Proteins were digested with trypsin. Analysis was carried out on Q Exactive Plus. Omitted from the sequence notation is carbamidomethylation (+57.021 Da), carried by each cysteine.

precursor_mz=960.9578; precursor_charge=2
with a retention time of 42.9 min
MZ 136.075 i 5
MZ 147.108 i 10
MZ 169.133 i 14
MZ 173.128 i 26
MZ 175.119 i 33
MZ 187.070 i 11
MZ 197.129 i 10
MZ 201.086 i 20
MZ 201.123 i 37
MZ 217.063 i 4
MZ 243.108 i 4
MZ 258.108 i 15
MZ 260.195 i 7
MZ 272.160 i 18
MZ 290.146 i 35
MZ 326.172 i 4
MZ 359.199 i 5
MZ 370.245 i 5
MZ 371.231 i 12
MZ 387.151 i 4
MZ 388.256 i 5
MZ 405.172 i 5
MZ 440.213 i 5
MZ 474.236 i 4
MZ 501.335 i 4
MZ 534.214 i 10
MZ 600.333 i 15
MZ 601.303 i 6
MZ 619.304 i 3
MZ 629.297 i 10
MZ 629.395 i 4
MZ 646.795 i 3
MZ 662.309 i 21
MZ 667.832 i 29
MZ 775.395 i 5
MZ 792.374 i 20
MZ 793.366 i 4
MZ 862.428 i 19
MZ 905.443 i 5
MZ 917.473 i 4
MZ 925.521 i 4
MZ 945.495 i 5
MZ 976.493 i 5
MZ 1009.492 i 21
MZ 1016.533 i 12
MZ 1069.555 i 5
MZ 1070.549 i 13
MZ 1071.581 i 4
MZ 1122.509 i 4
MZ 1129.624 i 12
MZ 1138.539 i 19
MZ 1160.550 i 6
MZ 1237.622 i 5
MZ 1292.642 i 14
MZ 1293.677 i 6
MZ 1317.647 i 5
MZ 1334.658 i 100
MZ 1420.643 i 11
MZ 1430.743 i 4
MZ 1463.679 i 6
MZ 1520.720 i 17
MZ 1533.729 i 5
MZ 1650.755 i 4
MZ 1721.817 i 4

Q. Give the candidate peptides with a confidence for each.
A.
#1 SLAEGEPVEFSIKEDDR [90%]

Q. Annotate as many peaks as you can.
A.
169.133 → PV-CO internal
173.128 → a2+
175.119 → y1+
187.070 → EG internal
197.129 → PV internal
201.086 → AE internal
201.123 → b2+
258.108 → AEG internal
272.160 → b3+
290.146 → y2+
326.172 → EPV internal
371.231 → IKE internal
387.151 → AEGE internal
405.172 → y3+
440.213 → b5-H2O+
534.214 → y4+
619.304 → y10++
662.309 → y5+
667.832 → y11++
775.395 → y6+
862.428 → y7+
1009.492 → y8+
1138.539 → y9+
1334.658 → y11+
1520.720 → y13+

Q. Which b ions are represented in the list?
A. b2 and b3.